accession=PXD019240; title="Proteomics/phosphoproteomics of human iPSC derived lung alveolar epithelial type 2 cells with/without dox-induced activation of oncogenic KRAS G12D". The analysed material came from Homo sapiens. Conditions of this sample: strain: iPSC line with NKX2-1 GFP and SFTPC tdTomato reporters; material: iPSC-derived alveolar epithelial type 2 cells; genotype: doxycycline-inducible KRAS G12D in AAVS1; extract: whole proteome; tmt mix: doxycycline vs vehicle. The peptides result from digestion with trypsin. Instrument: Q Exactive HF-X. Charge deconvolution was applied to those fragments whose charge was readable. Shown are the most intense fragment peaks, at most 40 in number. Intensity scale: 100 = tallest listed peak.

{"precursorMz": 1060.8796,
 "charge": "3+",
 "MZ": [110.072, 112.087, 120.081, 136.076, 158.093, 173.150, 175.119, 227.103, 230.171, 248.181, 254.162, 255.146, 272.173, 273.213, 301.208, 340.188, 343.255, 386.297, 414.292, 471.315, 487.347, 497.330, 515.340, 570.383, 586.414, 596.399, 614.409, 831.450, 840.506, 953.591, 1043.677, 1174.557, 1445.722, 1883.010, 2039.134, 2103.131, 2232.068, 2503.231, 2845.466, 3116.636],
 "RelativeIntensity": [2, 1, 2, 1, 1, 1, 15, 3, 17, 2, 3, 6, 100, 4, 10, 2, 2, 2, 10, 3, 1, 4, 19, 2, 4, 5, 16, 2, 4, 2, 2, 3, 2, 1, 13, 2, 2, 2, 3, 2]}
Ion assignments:
175.119 → y1 +R
272.173 → y2 +P
301.208 → b1 +(+229.16)-A
414.292 → b2 +L
515.340 → b3 +T
614.409 → b4 +V
840.506 → b6 +PE
953.591 → b7 +L
158.093 → y1-NH3
254.162 → y2-H2O
255.146 → y2-NH3
1445.722 → y11-CH4SO
2503.231 → y20-CH4SO
497.330 → b3-H2O
596.399 → b4-H2O
2845.466 → b22-CH4SO
273.213 → a1
386.297 → a2
487.347 → a3
586.414 → a4
227.103 → internal PE
340.188 → internal PEL
112.087 → immonium R-NH3
120.081 → immonium F
230.171 → cleaved tag
Candidates, best first:
#1 (+229.16)-ALTVPELTQQVFDAK(+229.16)NMM(+15.99)AAC(+57.02)DPR [0.45]
#2 (+229.16)-ALTVPELTQQVFDAK(+229.16)NM(+15.99)MAAC(+57.02)DPR [0.45]
These differ only in where the modification sits.
Observed mass: 3179.617 Da